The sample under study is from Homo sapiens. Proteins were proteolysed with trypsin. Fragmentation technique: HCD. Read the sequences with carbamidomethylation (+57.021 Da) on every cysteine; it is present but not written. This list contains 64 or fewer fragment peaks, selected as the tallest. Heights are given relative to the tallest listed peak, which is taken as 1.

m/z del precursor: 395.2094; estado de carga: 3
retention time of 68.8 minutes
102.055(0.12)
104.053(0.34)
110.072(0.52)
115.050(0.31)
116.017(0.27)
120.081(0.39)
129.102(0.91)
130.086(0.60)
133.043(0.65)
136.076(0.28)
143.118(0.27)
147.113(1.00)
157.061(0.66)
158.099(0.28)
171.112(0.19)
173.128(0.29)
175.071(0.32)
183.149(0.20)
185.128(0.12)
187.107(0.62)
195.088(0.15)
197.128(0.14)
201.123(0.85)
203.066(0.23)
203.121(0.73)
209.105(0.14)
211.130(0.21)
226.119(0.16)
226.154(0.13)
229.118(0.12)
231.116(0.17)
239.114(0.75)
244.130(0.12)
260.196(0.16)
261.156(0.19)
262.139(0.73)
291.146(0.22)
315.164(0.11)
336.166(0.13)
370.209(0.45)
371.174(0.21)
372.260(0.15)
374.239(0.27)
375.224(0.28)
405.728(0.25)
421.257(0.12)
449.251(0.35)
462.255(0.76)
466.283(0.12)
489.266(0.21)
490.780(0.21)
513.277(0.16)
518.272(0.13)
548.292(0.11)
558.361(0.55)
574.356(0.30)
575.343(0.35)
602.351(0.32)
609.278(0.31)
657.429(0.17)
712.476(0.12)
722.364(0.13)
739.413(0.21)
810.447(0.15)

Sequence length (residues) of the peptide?
10 residues.

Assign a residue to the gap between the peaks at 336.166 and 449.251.
It works out to 113.085, which fits leucine or isoleucine (L/I) (residue mass 113.084).

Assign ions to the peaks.
147.113 -> y1 | 262.139 -> y2 | 375.224 -> y3 | 462.255 -> y4 | 575.343 -> y5 | 239.114 -> b2 | 336.166 -> b3 | 449.251 -> b4 | 609.278 -> b5 | 722.364 -> b6 | 129.102 -> y1-H2O | 130.086 -> y1-NH3 | 244.130 -> y2-H2O | 421.257 -> a4 | 371.174 -> PIC internal | 110.072 -> imm H | 133.043 -> imm C(cam)

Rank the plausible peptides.
THPICLSLDK 99%

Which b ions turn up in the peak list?
b2, b3, b4, b5 and b6.

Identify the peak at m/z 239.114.
The ion b2 gives the peak at m/z 239.114; it corresponds to the first 2 residues (TH), charge 1+.